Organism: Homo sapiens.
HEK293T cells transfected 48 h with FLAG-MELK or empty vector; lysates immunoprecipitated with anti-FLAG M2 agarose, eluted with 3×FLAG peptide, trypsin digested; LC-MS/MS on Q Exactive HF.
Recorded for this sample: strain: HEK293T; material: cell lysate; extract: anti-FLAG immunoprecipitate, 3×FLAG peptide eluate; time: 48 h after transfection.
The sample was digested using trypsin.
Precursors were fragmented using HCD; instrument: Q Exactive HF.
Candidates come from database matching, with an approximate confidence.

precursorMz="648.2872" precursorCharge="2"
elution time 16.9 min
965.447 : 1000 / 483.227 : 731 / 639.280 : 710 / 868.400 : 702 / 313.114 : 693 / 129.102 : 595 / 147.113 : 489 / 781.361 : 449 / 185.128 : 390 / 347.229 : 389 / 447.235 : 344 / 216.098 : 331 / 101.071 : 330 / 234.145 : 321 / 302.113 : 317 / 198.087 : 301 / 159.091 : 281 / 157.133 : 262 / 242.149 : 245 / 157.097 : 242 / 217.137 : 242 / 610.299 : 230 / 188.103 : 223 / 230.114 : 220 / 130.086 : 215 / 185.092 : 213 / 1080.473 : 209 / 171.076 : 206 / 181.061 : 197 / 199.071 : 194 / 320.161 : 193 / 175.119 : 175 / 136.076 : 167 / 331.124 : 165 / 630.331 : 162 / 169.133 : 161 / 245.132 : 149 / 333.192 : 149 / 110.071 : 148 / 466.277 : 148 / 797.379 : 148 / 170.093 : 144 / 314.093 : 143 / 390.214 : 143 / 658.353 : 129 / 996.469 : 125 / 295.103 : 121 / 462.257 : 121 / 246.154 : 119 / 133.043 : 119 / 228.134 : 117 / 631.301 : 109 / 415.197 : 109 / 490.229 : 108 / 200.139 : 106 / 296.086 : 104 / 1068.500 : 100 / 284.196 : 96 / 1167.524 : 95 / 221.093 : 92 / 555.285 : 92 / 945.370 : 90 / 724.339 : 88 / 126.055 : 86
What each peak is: y9 at 965.447 | y9^2+ at 483.227 | parent-H2O^2+ at 639.280 | y8 at 868.400 | b3-H2O at 313.114 | y1-H2O at 129.102 | y1 at 147.113 | y7 at 781.361 | y4 at 447.235 | b2 at 216.098 | a1 at 101.071 | b2-H2O at 198.087 | imm(W) at 159.091 | PS-CO internal at 157.097 | y5 at 610.299 | a2 at 188.103 | y1-NH3 at 130.086 | PS internal at 185.092 | y10 at 1080.473 | b2-NH3 at 199.071 | imm(Y) at 136.076 | b3 at 331.124 | y2 at 333.192 | y3 at 390.214 | YG internal at 221.093 | b10-H2O at 945.370 | y6 at 724.339
Likeliest peptide: QSDPSGNYGGWK [high, 99%]
Protein: Proteasome subunit alpha type-4 (PSMA4, P25789)